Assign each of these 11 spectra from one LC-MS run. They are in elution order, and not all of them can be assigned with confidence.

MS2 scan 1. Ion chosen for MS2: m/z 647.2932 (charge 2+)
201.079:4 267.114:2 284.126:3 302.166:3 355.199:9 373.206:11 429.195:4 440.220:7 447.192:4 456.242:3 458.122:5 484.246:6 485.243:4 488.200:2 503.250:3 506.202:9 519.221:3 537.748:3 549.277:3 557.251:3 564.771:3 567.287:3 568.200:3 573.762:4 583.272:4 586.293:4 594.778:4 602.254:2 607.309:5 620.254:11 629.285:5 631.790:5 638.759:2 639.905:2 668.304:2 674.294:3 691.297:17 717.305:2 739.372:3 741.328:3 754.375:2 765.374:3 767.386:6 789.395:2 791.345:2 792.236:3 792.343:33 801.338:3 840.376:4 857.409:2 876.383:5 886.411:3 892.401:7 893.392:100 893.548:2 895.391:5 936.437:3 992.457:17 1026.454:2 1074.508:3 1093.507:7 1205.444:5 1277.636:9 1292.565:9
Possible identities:
1. EATVTTANN(deam)DEK | toss-up, 55%
2. EATVTTAN(deam)NDEK | toss-up, 40%
The site of the modification is ambiguous.
Annotation under the best match:
284.126 b3-H2O
447.192 y8²⁺
484.246 b5-H2O
488.200 y4-H2O
506.202 y4
573.762 y11-H2O²⁺
620.254 y5
691.297 y6
792.343 y7
893.392 y8
992.457 y9
1093.507 y10

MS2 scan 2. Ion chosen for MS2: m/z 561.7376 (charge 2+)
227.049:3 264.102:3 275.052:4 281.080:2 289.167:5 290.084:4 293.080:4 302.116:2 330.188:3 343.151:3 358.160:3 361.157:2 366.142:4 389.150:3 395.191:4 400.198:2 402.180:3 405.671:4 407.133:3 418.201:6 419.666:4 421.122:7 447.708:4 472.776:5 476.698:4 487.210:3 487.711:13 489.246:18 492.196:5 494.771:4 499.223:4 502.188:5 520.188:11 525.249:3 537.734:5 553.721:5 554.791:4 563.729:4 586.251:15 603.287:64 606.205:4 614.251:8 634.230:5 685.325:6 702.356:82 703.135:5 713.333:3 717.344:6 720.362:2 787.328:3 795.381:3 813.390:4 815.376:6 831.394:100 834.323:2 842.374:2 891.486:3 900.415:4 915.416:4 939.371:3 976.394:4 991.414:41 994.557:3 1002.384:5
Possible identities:
1. MC(cam)EVNAENR | near certain, 99%
Formula: C42H71N15O17S2
Calculated monoisotopic mass: 1121.4594 Da
Error: +1.1 ppm
Annotation:
289.167 y2
389.150 int. C(cam)EV
400.198 y3-H2O
418.201 y3
421.122 b3
487.210 y8-H2O²⁺
487.711 y8-NH3²⁺
489.246 y4
492.196 a4
502.188 b4-H2O
520.188 b4
586.251 y5-NH3
603.287 y5
634.230 b5
685.325 y6-NH3
702.356 y6
813.390 y7-H2O
831.394 y7
834.323 b7
991.414 y8

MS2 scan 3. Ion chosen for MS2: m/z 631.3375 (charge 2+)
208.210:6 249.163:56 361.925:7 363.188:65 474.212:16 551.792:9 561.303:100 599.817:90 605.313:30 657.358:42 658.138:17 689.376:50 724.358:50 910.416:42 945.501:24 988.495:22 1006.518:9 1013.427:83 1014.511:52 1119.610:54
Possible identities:
1. AALEK(cam)SLEDTK | likely, 70%
2. AALE(cam)KSLEDTK | long shot, 5%
3. something else | long shot, 25%
The site of the modification is ambiguous.
Annotation under the best match:
363.188 y3
551.792 y9-NH3²⁺
605.313 y5
657.358 b6
988.495 y8-H2O
1006.518 y8
1014.511 b9

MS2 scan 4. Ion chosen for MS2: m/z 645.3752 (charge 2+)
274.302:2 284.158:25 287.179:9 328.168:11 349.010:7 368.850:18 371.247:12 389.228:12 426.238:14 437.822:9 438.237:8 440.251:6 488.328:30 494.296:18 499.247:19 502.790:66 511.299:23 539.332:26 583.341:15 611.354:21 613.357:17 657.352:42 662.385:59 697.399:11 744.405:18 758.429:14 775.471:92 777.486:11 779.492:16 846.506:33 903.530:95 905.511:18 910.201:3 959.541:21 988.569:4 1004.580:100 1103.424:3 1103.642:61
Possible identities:
1. SVVTGAISSVK(cam)GK | likely, 65%
2. SVVTGAISSVKGK(cam) | long shot, 5%
3. something else | long shot, 30%
The site of the modification is ambiguous.
Annotation under the best match:
426.238 b5-H2O
488.328 y4
502.790 y10²⁺
662.385 y6
697.399 b8-H2O
775.471 y7
846.506 y8
903.530 y9
1004.580 y10
1103.642 y11

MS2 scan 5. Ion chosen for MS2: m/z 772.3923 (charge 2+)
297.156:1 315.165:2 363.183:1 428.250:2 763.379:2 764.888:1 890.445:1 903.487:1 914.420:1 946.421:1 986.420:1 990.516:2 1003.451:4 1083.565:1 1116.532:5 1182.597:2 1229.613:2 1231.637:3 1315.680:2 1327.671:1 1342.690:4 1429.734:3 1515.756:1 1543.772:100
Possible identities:
1. NSILLGGNVGYASEK with a sodium ion in place of a proton (+21.982 Da); the site is not settled | toss-up, 40%
2. something else | toss-up, 60%
Annotation:
297.156 b3-H2O
315.165 b3
428.250 b4
763.379 precursor-H2O²⁺
946.421 y9
986.420 y10-NH3
1003.451 y10
1116.532 y11
1229.613 y12
1342.690 y13
1429.734 y14
1543.772 precursor

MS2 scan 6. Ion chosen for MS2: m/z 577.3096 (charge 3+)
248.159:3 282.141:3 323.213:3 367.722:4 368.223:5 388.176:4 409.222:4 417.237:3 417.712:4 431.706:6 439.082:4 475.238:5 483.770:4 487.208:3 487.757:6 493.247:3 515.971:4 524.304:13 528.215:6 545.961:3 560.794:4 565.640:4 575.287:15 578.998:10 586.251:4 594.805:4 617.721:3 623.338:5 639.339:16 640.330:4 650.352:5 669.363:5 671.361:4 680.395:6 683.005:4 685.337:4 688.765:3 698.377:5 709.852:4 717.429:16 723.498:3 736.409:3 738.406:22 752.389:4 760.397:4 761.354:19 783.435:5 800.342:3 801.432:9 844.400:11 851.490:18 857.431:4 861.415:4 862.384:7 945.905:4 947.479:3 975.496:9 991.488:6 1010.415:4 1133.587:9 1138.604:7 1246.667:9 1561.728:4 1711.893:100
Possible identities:
1. QGIGHVGETLVDYLTK | near certain, 99%
Formula: C77H124N20O25
Calculated monoisotopic mass: 1728.9046 Da
Error: +1.3 ppm
Annotation:
248.159 y2
282.141 b3-NH3
417.237 y7-H2O²⁺
431.706 b9-NH3²⁺
475.238 b5-H2O
487.757 b10-H2O²⁺
493.247 b5
524.304 y4
560.794 y10-H2O²⁺
575.287 b6-NH3
594.805 b12-H2O²⁺
639.339 y5
685.337 b13²⁺
738.406 y6
761.354 b8-NH3
801.432 y15²⁺
851.490 y7
861.415 b9-H2O
975.496 b10-NH3
1138.604 y10

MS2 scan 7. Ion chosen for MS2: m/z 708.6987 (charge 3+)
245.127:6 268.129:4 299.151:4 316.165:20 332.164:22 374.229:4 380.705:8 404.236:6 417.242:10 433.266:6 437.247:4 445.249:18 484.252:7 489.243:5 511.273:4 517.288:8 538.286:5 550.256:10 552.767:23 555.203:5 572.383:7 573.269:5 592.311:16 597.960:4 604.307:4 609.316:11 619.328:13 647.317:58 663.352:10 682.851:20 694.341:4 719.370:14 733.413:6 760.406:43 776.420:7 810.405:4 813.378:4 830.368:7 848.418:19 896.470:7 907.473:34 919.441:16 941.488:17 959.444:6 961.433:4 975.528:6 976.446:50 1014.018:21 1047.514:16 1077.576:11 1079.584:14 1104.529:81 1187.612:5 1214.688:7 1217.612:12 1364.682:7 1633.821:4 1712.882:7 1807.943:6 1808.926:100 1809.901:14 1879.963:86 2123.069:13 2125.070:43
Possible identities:
1. PFAPAYIFLGAGAENSNKEK | near certain, 99%
Formula: C98H146N24O29
Calculated monoisotopic mass: 2123.0688 Da
Error: +2.6 ppm
Annotation:
245.127 b2
316.165 b3
484.252 b5
552.767 y11²⁺
592.311 int. PAYIF
609.316 y12²⁺
619.328 a6
647.317 b6
682.851 y13²⁺
719.370 y6
760.406 b7
848.418 y7
907.473 b8
919.441 y8
959.444 y9-NH3
1014.018 y19²⁺
1047.514 y10
1077.576 b10
1104.529 y11
1187.612 b12-H2O
1217.612 y12
1364.682 y13
1808.926 y17
1879.963 y18

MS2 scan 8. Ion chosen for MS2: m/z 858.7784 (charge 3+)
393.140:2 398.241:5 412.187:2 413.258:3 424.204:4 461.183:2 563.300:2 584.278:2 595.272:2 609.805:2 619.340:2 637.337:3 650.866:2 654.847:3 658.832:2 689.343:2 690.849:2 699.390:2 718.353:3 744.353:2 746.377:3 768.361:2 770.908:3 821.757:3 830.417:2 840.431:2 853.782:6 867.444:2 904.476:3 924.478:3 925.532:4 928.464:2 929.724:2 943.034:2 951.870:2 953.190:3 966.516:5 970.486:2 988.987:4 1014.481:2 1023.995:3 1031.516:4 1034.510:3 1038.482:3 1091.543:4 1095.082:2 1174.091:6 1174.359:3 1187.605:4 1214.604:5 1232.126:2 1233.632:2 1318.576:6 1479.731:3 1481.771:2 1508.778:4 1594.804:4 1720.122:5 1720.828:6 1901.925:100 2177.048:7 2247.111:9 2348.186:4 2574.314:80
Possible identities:
1. INVALSESTSKLDEVVVMGFASQK + a sodium ion in place of a proton (+21.982 Da) (site open) | toss-up, 40%
2. something else | toss-up, 60%
Annotation:
398.241 b4
637.337 y6
690.849 b13²⁺
746.377 b14-H2O²⁺
768.361 y7
830.417 y15²⁺
867.444 y8
924.478 y17²⁺
966.516 y9
988.987 y18²⁺
1023.995 y19-NH3²⁺
1174.091 y22²⁺
1214.604 b23²⁺
2177.048 y20
2574.314 precursor

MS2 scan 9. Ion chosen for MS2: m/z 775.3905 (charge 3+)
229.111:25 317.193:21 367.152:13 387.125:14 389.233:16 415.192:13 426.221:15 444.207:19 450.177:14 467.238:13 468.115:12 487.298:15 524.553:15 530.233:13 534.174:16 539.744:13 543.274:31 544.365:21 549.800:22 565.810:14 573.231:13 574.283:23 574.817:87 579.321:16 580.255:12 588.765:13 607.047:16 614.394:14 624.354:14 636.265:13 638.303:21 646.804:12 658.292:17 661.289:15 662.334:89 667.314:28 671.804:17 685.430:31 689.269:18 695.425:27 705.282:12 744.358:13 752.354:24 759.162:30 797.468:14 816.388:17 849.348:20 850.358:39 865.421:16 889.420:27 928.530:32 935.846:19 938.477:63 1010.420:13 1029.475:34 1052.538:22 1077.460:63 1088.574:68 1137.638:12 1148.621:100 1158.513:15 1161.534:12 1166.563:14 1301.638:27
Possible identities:
1. TTMWNSQIDVPLYIGSEEIK | very likely, 90%
Formula: C104H162N24O34S
Calculated monoisotopic mass: 2323.1406 Da
Error: +3.9 ppm
Annotation:
389.233 y3
444.207 int. SQID
565.810 y10-H2O²⁺
574.817 y10²⁺
624.354 y11²⁺
662.334 y6
849.348 b7
938.477 y8
1052.538 y18-H2O²⁺
1077.460 b9
1148.621 y10
1158.513 b10-H2O

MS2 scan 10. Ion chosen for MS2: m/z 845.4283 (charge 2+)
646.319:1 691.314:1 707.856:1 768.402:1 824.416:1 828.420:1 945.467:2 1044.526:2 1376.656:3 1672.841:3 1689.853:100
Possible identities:
1. SLISNMVVGVSEGFTK with a sodium ion in place of a proton (+21.982 Da) (unlocalised) | toss-up, 40%
2. something else | toss-up, 60%
Annotation:
646.319 b6
945.467 y9
1044.526 y10
1376.656 y13
1689.853 precursor

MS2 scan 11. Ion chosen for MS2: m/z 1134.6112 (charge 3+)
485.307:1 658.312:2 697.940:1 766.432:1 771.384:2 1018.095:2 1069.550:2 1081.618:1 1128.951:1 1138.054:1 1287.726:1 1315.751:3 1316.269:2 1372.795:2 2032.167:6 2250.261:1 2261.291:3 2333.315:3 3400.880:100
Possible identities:
1. TGDALAELGQLATQ(deam)PEANIIKLPNISASVPQLK | long shot, 25%
2. TGDALAELGQLATQPEANIIKLPNISASVPQLK with an M+1 precursor | long shot, 20%
3. something else | toss-up, 55%
Annotation under the best match:
485.307 y4
658.312 b7
771.384 b8
1069.550 b11
1128.951 precursor-NH3³⁺
1287.726 y24²⁺
1372.795 y26²⁺
2032.167 y19
2333.315 y22

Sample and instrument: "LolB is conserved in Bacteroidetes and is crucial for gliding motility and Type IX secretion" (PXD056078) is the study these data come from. Organism of origin: Flavobacterium johnsoniae. Membranes pelleted by ultracentrifugation, inner membrane solubilized with N-lauroylsarcosine; FASP trypsin digestion; nanoElute2 60 min gradient, C18 25 cm column; timsTOF Pro PASEF; PEAKS label-free quantification. Protease: trypsin. Recorded on timsTOF Pro.